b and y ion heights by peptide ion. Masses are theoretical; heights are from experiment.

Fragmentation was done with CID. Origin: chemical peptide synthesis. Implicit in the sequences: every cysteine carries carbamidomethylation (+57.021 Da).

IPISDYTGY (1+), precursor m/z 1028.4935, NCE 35
324.2282 : 40 (b3),
340.1503 : 80 (y3),
411.2602 : 120 (b4),
503.2137 : 80 (y4),
526.2871 : 669 (b5),
618.2406 : 20 (y5),
689.3505 : 819 (b6),
705.2726 : 270 (y6),
790.3981 : 509 (b7),
818.3567 : 70 (y7),
847.4196 : 679 (b8),
915.4094 : 999 (y8)

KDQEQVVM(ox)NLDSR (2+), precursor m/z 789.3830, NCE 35
244.1292 : 108 (b2),
262.1510 : 860 (y2),
372.1878 : 46 (b3),
376.1738 : 15 (y6^2),
377.1779 : 138 (y3),
414.2165 : 31 (b7^2),
425.7080 : 31 (y7^2),
490.2620 : 108 (y4),
501.2303 : 138 (b4),
539.2715 : 61 (y9^2),
601.2977 : 77 (b10^2),
603.7928 : 46 (y10^2),
604.3049 : 430 (y5),
629.2889 : 123 (b5),
658.8112 : 246 (b11^2),
667.8221 : 77 (y11^2),
702.3272 : 77 (b12^2),
725.3356 : 522 (y12^2),
728.3574 : 400 (b6),
751.3403 : 661 (y6),
827.4258 : 292 (b7),
850.4088 : 630 (y7),
949.4772 : 369 (y8),
974.4612 : 123 (b8),
1077.5358 : 323 (y9),
1088.5040 : 46 (b9),
1201.5881 : 92 (b10),
1206.5784 : 154 (y10),
1316.6151 : 999 (b11),
1334.6368 : 184 (y11),
1403.6471 : 31 (b12),
1449.6638 : 230 (y12)

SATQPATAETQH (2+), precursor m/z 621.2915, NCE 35
260.1241 : 30 (b3),
385.1830 : 40 (y3),
388.1827 : 80 (b4),
427.7038 : 20 (y8^2),
485.2354 : 30 (b5),
491.7331 : 70 (y9^2),
514.2256 : 100 (y4),
542.2569 : 200 (y10^2),
556.2725 : 40 (b6),
577.7755 : 280 (y11^2),
585.2627 : 170 (y5),
657.3203 : 40 (b7),
686.3104 : 50 (y6),
728.3574 : 30 (b8),
757.3475 : 30 (y7),
854.4003 : 999 (y8),
857.4000 : 50 (b9),
982.4589 : 30 (y9)

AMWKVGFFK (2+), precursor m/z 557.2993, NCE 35
203.0849 : 70 (b2),
294.1812 : 80 (y2),
299.1734 : 10 (y5^2),
389.1642 : 80 (b3),
410.7124 : 30 (b7^2),
441.2496 : 60 (y3),
456.2605 : 999 (y7^2),
484.2466 : 10 (b8^2),
498.2711 : 290 (y4),
517.2592 : 60 (b4),
521.7808 : 370 (y8^2),
597.3395 : 460 (y5),
616.3276 : 110 (b5),
673.3490 : 50 (b6),
725.4344 : 340 (y6),
820.4174 : 80 (b7),
911.5138 : 500 (y7),
967.4858 : 110 (b8)

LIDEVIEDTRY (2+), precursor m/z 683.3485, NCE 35
227.1754 : 60 (b2),
338.1823 : 80 (y2),
342.2024 : 90 (b3),
439.2299 : 500 (y3),
471.2449 : 130 (b4),
554.2569 : 260 (y4),
570.3134 : 569 (b5),
592.8115 : 999 (b10^2),
796.3835 : 739 (y6),
812.4400 : 130 (b7),
895.4520 : 160 (y7),
927.4670 : 90 (b8),
1024.4945 : 60 (y8),
1028.5146 : 70 (b9),
1139.5215 : 290 (y9),
1184.6157 : 150 (b10)

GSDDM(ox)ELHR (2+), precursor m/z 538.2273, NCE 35
175.1190 : 348 (y1),
260.0877 : 43 (b3),
277.6559 : 87 (y4^2),
312.1779 : 695 (y2),
351.1736 : 217 (y5^2),
375.1147 : 174 (b4),
408.6871 : 565 (y6^2),
425.2619 : 478 (y3),
466.2005 : 999 (y7^2),
509.7166 : 348 (y8^2),
522.1500 : 174 (b5),
554.3045 : 391 (y4),
651.1926 : 130 (b6),
701.3399 : 478 (y5),
764.2767 : 130 (b7),
816.3669 : 174 (y6),
901.3356 : 652 (b8),
931.3938 : 130 (y7)

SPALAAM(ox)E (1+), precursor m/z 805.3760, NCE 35
256.1292 : 80 (b3),
295.0958 : 310 (y2),
366.1329 : 180 (y3),
369.2133 : 260 (b4),
437.1701 : 380 (y4),
440.2504 : 659 (b5),
511.2875 : 999 (b6),
550.2542 : 559 (y5),
621.2913 : 250 (y6),
658.3229 : 859 (b7),
718.3440 : 60 (y7)

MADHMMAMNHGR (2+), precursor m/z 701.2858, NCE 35
232.1404 : 30 (y2),
318.1118 : 10 (b3),
343.1636 : 30 (y6^2),
369.1993 : 100 (y3),
455.1707 : 170 (b4),
474.2040 : 40 (y8^2),
483.2422 : 200 (y4),
542.7335 : 939 (y9^2),
585.7192 : 20 (b10^2),
586.2112 : 450 (b5),
600.2469 : 480 (y10^2),
614.2827 : 270 (y5),
635.7656 : 150 (y11^2),
685.3198 : 539 (y6),
717.2517 : 200 (b6),
788.2888 : 210 (b7),
816.3604 : 999 (y7),
919.3293 : 130 (b8),
947.4008 : 659 (y8),
1033.3722 : 80 (b9),
1084.4597 : 40 (y9),
1170.4312 : 60 (b10),
1199.4867 : 30 (y10),
1227.4526 : 40 (b11)

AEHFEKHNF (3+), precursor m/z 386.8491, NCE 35
166.0863 : 93 (y1),
201.0870 : 151 (b2),
273.1452 : 116 (y4^2),
280.1292 : 81 (y2),
307.6321 : 23 (b5^2),
338.1459 : 139 (b3),
371.6796 : 709 (b6^2),
411.2007 : 93 (y6^2),
417.1881 : 35 (y3),
440.2090 : 81 (b7^2),
479.7301 : 999 (y7^2),
485.2143 : 12 (b4),
497.2305 : 569 (b8^2),
544.2514 : 151 (y8^2),
545.2831 : 128 (y4),
614.2569 : 58 (b5),
674.3256 : 23 (y5),
742.3519 : 23 (b6),
821.3940 : 23 (y6)

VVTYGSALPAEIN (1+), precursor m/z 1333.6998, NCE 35
520.2766 : 10 (b5),
543.2773 : 999 (y5),
656.3614 : 310 (y6),
678.3457 : 80 (b7),
727.3985 : 60 (y7),
791.4298 : 619 (b8),
814.4305 : 10 (y8),
871.4520 : 130 (y9),
888.4825 : 30 (b9),
959.5197 : 90 (b10),
1034.5153 : 80 (y10),
1088.5623 : 440 (b11),
1135.5630 : 180 (y11),
1201.6464 : 969 (b12),
1234.6313 : 10 (y12)

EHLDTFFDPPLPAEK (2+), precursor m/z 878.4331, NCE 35
267.1088 : 10 (b2),
380.1928 : 30 (b3),
444.2453 : 180 (y4),
445.7058 : 40 (b7^2),
495.2198 : 30 (b4),
596.2675 : 20 (b5),
654.3821 : 20 (y6),
743.3359 : 50 (b6),
751.4349 : 999 (y7),
813.9117 : 20 (y14^2),
866.4618 : 70 (y8),
890.4043 : 30 (b7),
1005.4312 : 509 (b8),
1013.5302 : 80 (y9),
1160.5986 : 50 (y10),
1261.6464 : 40 (y11),
1312.6208 : 110 (b11),
1376.6732 : 40 (y12),
1489.7573 : 50 (y13)

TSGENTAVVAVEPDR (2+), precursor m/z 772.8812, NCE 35
290.1459 : 10 (y2),
375.1510 : 20 (b4),
387.1987 : 360 (y3),
489.1940 : 30 (b5),
516.2413 : 999 (y4),
590.2416 : 40 (b6),
615.3097 : 280 (y5),
650.3306 : 20 (y12^2),
661.2787 : 90 (b7),
678.8413 : 60 (y13^2),
686.3468 : 749 (y6),
722.3574 : 20 (y14^2),
760.3472 : 100 (b8),
785.4152 : 639 (y7),
859.4156 : 210 (b9),
884.4836 : 430 (y8),
930.4527 : 160 (b10),
955.5208 : 210 (y9),
1029.5211 : 539 (b11),
1056.5684 : 100 (y10),
1158.5637 : 200 (b12),
1170.6113 : 90 (y11),
1255.6165 : 10 (b13),
1356.6754 : 20 (y13),
1370.6434 : 30 (b14)